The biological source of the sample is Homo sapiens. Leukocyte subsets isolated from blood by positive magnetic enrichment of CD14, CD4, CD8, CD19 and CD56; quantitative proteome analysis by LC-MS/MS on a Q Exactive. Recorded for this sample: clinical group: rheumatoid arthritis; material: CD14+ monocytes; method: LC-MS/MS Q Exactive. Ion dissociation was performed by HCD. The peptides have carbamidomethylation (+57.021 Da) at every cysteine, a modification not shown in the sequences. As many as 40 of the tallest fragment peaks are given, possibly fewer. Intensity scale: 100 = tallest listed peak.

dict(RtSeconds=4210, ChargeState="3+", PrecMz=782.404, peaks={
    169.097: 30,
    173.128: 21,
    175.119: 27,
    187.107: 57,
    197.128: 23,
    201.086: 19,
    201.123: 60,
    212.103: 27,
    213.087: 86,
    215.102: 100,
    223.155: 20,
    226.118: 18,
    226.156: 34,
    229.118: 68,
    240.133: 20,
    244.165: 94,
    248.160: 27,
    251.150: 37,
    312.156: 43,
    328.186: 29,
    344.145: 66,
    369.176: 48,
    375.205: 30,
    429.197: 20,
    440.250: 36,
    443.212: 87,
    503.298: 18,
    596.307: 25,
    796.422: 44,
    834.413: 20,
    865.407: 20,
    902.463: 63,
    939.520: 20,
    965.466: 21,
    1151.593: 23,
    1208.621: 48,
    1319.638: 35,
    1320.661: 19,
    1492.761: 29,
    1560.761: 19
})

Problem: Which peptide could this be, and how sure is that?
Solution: VDIDVPDVGVQGPDWHLKMPK
Posterior probability: 99%
Other candidates: none in contention

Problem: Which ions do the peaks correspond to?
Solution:
187.11: a2
197.13: internal VP
201.12: internal DI-CO
213.09: internal PD
215.10: b2
223.16: internal HL-CO
226.16: y2-H2O
229.12: internal DI
244.17: y2
251.15: internal HL
312.16: internal DVP
328.19: b3
344.15: internal DID
369.18: internal PDVG
375.21: y3
443.21: b4
503.30: y4
596.31: y10-NH3^2
796.42: y14^2
865.41: b16^2
902.46: y16^2
939.52: y7
1151.59: y9
1208.62: y10
1492.76: y13